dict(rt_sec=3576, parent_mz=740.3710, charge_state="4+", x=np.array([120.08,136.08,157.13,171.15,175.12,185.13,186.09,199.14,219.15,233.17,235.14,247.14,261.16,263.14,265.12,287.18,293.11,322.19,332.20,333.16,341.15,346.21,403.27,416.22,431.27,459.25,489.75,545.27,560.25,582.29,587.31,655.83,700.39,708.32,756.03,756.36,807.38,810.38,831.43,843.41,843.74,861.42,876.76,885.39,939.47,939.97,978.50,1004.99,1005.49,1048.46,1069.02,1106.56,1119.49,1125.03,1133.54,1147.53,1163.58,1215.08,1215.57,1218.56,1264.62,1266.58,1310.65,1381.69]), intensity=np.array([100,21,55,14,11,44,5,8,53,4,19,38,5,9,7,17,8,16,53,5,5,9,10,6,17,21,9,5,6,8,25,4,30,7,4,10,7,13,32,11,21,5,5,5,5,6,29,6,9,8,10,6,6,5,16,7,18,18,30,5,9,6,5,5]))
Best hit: ALFVVYEQMRPQDAFGQFMLQHFR [0.99]
Modified residues: none
Chemical formula: C137H200N36O34S2
Calculated mass: 2957.4469 Da
Mass error: +2.7 ppm
Matched intensity: 92%
Cleavages seen: 20 of 23
Taxon: Homo sapiens
Measured neutral mass: 2957.455 Da
Labelled peaks: {"Imm-F": 120.08, "Imm-Y": 136.08, "a2": 157.13, "internal-VV-CO": 171.15, "y1": 175.12, "b2": 185.13, "internal-GQ": 186.09, "internal-VV": 199.14, "internal-FV-CO": 219.15, "internal-LF-CO": 233.17, "internal-VY-CO": 235.14, "internal-FV": 247.14, "internal-LF": 261.16, "internal-VY": 263.14, "internal-YE-CO": 265.12, "internal-YE": 293.11, "y2": 322.19, "b3": 332.20, "internal-FGQ": 333.16, "internal-PQD": 341.15, "internal-FVV": 346.21, "a4": 403.27, "y6++": 416.22, "b4": 431.27, "y3": 459.25, "y7++": 489.75, "y8-NH3++": 545.27, "y9++": 582.29, "y4": 587.31, "y10++": 655.83, "y5": 700.39, "y18+++": 756.03, "y18+++ 13C": 756.36, "y19+++": 810.38, "y6": 831.43, "y20+++": 843.41, "y20+++ 13C": 843.74, "y14++": 861.42, "y15++": 939.47, "y15++ 13C": 939.97, "y7": 978.50, "y16++": 1004.99, "y16++ 13C": 1005.49, "y17++": 1069.02, "y8": 1106.56, "y18-NH3++": 1125.03, "y18++": 1133.54, "y9": 1163.58, "y19++": 1215.08, "y19++ 13C": 1215.57, "y20++": 1264.62, "y10": 1310.65, "y11": 1381.69}

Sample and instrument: Derived from Homo sapiens. Spectra were acquired by HCD fragmentation.